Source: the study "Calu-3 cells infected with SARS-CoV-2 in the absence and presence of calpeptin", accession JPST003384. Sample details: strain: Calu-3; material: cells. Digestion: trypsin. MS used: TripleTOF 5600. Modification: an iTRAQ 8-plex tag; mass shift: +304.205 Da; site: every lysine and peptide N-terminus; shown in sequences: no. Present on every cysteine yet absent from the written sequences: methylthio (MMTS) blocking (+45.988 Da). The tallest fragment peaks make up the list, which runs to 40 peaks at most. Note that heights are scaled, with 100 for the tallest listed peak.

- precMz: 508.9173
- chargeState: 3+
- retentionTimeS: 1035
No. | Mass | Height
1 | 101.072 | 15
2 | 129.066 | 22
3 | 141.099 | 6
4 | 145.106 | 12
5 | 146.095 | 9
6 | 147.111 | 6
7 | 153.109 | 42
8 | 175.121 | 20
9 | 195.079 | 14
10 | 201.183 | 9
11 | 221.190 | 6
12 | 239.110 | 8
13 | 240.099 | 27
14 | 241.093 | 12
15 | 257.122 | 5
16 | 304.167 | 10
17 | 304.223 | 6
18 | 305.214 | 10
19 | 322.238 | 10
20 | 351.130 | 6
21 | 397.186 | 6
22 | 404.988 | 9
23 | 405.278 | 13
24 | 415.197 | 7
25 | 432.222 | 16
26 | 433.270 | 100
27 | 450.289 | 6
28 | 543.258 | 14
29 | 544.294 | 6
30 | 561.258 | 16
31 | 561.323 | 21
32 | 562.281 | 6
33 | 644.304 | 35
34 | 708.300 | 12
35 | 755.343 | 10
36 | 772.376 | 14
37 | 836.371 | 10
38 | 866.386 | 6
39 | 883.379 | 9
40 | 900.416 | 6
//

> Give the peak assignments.
175.121 (y1+ +R) | 304.167 (y2+ +E) | 432.222 (y3+ +Q) | 561.258 (y4+ +E) | 708.300 (y5+ +M(ox)) | 836.371 (y6+ +Q) | 433.270 (b1+ +Q) | 561.323 (b2+ +Q) | 415.197 (y3-NH3+) | 543.258 (y4-H2O+) | 644.304 (y5-CH4SO+) | 900.416 (y7-CH4SO+) | 544.294 (b2-NH3+) | 405.278 (a1+) | 101.072 (Q immonium) | 305.214 (whole tag)

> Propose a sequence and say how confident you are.
QQQQM(ox)EQER 99%

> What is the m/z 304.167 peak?
You are looking at y2+ at m/z 304.167, which corresponds to the last 2 residues (ER), charge 1+.